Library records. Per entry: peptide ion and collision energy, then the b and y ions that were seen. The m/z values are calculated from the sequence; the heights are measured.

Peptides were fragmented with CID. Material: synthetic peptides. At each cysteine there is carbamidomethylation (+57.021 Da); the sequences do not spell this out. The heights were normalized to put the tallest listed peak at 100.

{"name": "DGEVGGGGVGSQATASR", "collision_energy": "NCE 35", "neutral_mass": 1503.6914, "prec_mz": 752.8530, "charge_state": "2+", "peaks": [[262.151,9,"y2"],[302.098,16,"b3"],[333.188,12,"y3"],[389.196,1,"y8(2+)"],[401.167,12,"b4"],[434.236,18,"y4"],[458.188,5,"b5"],[467.241,1,"y10(2+)"],[505.273,20,"y5"],[515.210,5,"b6"],[524.263,2,"y12(2+)"],[552.773,13,"y13(2+)"],[572.231,6,"b7"],[602.307,49,"y14(2+)"],[629.253,8,"b8"],[633.331,12,"y6"],[666.829,3,"y15(2+)"],[695.339,6,"y16(2+)"],[720.363,29,"y7"],[728.321,39,"b9"],[777.385,100,"y8"],[785.342,7,"b10"],[872.374,4,"b11"],[876.453,16,"y9"],[933.475,17,"y10"],[990.496,18,"y11"],[1000.433,8,"b12"],[1047.518,27,"y12"],[1071.470,11,"b13"],[1104.539,79,"y13"],[1172.518,11,"b14"],[1203.608,5,"y14"],[1243.555,10,"b15"],[1330.587,4,"b16"]]}

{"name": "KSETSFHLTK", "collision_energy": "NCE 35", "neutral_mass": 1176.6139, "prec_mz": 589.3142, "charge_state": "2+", "peaks": [[216.134,4,"b2"],[248.160,20,"y2"],[267.132,1,"b5(2+)"],[323.190,1,"y5(2+)"],[345.177,5,"b3"],[361.245,13,"y3"],[409.196,9,"b7(2+)"],[417.229,3,"y7(2+)"],[446.225,3,"b4"],[465.738,12,"b8(2+)"],[481.751,2,"y8(2+)"],[498.303,16,"y4"],[516.261,44,"b9(2+)"],[525.267,54,"y9(2+)"],[533.257,3,"b5"],[645.372,13,"y5"],[680.325,8,"b6"],[732.404,30,"y6"],[817.384,22,"b7"],[833.452,29,"y7"],[930.468,45,"b8"],[962.494,27,"y8"],[1031.516,36,"b9"],[1049.526,100,"y9"]]}

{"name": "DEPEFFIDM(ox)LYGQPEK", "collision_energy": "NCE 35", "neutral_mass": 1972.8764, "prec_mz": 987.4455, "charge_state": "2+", "peaks": [[276.155,1,"y2"],[342.130,1,"b3"],[373.208,25,"y3"],[471.172,2,"b4"],[491.239,1,"y8(2+)"],[501.267,3,"y4"],[558.288,18,"y5"],[605.295,1,"y10(2+)"],[618.241,6,"b5"],[678.829,1,"y11(2+)"],[721.352,12,"y6"],[752.363,2,"y12(2+)"],[765.309,6,"b6"],[816.884,1,"y13(2+)"],[834.436,5,"y7"],[865.411,100,"y14(2+)"],[878.393,11,"b7"],[929.932,1,"y15(2+)"],[981.471,1,"y8"],[993.420,1,"b8"],[1096.498,21,"y9"],[1140.455,2,"b9"],[1209.582,13,"y10"],[1253.539,8,"b10"],[1356.650,14,"y11"],[1416.603,14,"b11"],[1473.624,5,"b12"],[1503.719,5,"y12"],[1601.683,27,"b13"],[1632.761,1,"y13"],[1698.736,1,"b14"],[1729.814,1,"y14"],[1827.778,2,"b15"]]}

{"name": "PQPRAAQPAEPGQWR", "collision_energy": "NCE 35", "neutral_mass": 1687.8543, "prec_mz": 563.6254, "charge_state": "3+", "peaks": [[175.119,1,"y1"],[181.103,1,"y2(2+)"],[226.119,13,"b2"],[240.140,1,"b4(2+)"],[245.132,1,"y3(2+)"],[275.658,1,"b5(2+)"],[311.177,1,"b6(2+)"],[322.169,11,"y5(2+)"],[323.171,3,"b3"],[361.198,3,"y2"],[375.206,14,"b7(2+)"],[386.690,1,"y6(2+)"],[422.209,1,"y7(2+)"],[423.733,5,"b8(2+)"],[459.251,17,"b9(2+)"],[470.735,15,"y8(2+)"],[479.272,1,"b4"],[489.257,1,"y3"],[523.773,48,"b10(2+)"],[534.765,1,"y9(2+)"],[546.278,4,"y4"],[550.310,1,"b5"],[570.283,1,"y10(2+)"],[572.299,1,"b11(2+)"],[600.810,1,"b12(2+)"],[621.347,2,"b6"],[643.331,39,"y5"],[664.839,1,"b13(2+)"],[683.852,1,"y12(2+)"],[732.379,100,"y13(2+)"],[749.405,18,"b7"],[757.879,1,"b14(2+)"],[772.374,14,"y6"],[796.408,2,"y14(2+)"],[843.411,2,"y7"],[846.458,1,"b8"],[917.495,2,"b9"],[940.464,9,"y8"],[1046.538,5,"b10"],[1068.522,1,"y9"],[1210.596,1,"y11"]]}

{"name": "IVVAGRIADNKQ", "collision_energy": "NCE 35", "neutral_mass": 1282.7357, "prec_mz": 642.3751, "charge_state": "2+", "peaks": [[213.160,14,"b2"],[275.171,5,"y2"],[312.228,8,"b3"],[355.240,3,"b7(2+)"],[383.265,6,"b4"],[389.214,44,"y3"],[440.287,1,"b5"],[451.246,1,"y8(2+)"],[486.765,11,"y9(2+)"],[504.241,14,"y4"],[505.293,1,"b10(2+)"],[536.299,47,"y10(2+)"],[569.341,10,"b11(2+)"],[575.278,5,"y5"],[585.833,8,"y11(2+)"],[596.388,7,"b6"],[688.362,4,"y6"],[709.472,11,"b7"],[780.509,29,"b8"],[844.464,1,"y7"],[895.536,100,"b9"],[901.485,16,"y8"],[972.522,15,"y9"],[1009.579,18,"b10"],[1071.591,19,"y10"],[1137.674,30,"b11"],[1170.659,1,"y11"]]}

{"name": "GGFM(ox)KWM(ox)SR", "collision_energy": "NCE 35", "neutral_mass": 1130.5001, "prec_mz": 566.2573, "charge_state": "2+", "peaks": [[175.119,4,"y1"],[262.119,36,"b3"],[262.151,36,"y2"],[269.128,1,"b5(2+)"],[298.136,1,"y4(2+)"],[362.168,4,"b6(2+)"],[362.184,4,"y5(2+)"],[409.154,63,"b4"],[409.186,63,"y3"],[435.685,34,"b7(2+)"],[435.702,34,"y6(2+)"],[479.202,7,"b8(2+)"],[509.236,19,"y7(2+)"],[537.249,46,"b5"],[537.747,46,"y8(2+)"],[595.266,100,"y4"],[723.328,55,"b6"],[723.361,55,"y5"],[870.364,19,"b7"],[870.396,19,"y6"],[957.396,5,"b8"],[1017.464,1,"y7"],[1074.486,1,"y8"]]}

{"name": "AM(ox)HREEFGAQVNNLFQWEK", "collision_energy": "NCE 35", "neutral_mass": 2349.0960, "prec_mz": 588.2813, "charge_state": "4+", "peaks": [[171.418,1,"b4(3+)"],[214.432,1,"b5(3+)"],[219.080,1,"b2"],[231.621,1,"y3(2+)"],[257.447,1,"b6(3+)"],[276.155,2,"y2"],[295.650,1,"y4(2+)"],[306.469,1,"b7(3+)"],[321.145,1,"b5(2+)"],[325.476,1,"b8(3+)"],[349.156,1,"b9(3+)"],[356.139,1,"b3"],[369.184,5,"y5(2+)"],[391.842,3,"b10(3+)"],[424.865,3,"b11(3+)"],[425.727,3,"y6(2+)"],[459.200,2,"b7(2+)"],[462.235,5,"y3"],[462.879,7,"b12(3+)"],[482.748,3,"y7(2+)"],[487.711,2,"b8(2+)"],[500.893,22,"b13(3+)"],[512.240,3,"b4"],[538.588,100,"b14(3+)"],[539.769,4,"y8(2+)"],[590.293,1,"y4"],[630.297,3,"b16(3+)"],[636.793,8,"b11(2+)"],[653.333,1,"y10(2+)"],[665.662,1,"y16(3+)"],[688.852,1,"y11(2+)"],[692.323,5,"b17(3+)"],[693.815,10,"b12(2+)"],[711.348,2,"y17(3+)"],[717.362,1,"y12(2+)"],[735.337,12,"b18(3+)"],[737.362,56,"y5"],[750.836,48,"b13(2+)"],[760.360,2,"y18(3+)"],[770.325,1,"b6"],[790.896,1,"y13(2+)"],[807.378,17,"b14(2+)"],[850.446,6,"y6"],[855.418,1,"y14(2+)"],[880.912,2,"b15(2+)"],[917.393,1,"b7"],[944.942,2,"b16(2+)"],[964.489,4,"y7"],[974.415,1,"b8"],[1037.981,1,"b17(2+)"],[1045.452,1,"b9"],[1066.519,1,"y17(2+)"],[1078.532,1,"y8"],[1102.503,1,"b18(2+)"],[1177.600,1,"y9"],[1272.579,1,"b11"],[1386.622,1,"b12"]]}